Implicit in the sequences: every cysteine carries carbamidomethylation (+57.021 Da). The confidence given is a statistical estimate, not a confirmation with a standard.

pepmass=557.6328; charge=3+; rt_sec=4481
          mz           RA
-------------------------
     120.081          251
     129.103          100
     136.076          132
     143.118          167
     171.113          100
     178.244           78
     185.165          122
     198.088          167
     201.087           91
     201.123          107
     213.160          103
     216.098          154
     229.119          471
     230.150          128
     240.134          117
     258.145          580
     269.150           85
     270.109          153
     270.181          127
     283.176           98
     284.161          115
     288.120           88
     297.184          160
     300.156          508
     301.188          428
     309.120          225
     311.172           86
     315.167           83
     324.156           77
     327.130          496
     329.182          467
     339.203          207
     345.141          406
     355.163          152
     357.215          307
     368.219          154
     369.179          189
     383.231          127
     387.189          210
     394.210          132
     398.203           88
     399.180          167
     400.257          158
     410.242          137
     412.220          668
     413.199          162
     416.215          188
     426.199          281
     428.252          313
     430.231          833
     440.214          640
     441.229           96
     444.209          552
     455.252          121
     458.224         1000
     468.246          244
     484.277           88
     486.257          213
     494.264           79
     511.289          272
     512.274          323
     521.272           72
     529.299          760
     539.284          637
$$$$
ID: FGLYLDGYKEPQLK (possible, 60%)
Matched peaks:
y9^2: 539.284
y1-H2O: 129.103
imm. F: 120.081
imm. Y: 136.076

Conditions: This one is from Moorella thermoacetica ATCC 39073. For digestion, trypsin was used. Data were collected with HCD fragmentation on Orbitrap Fusion Lumos.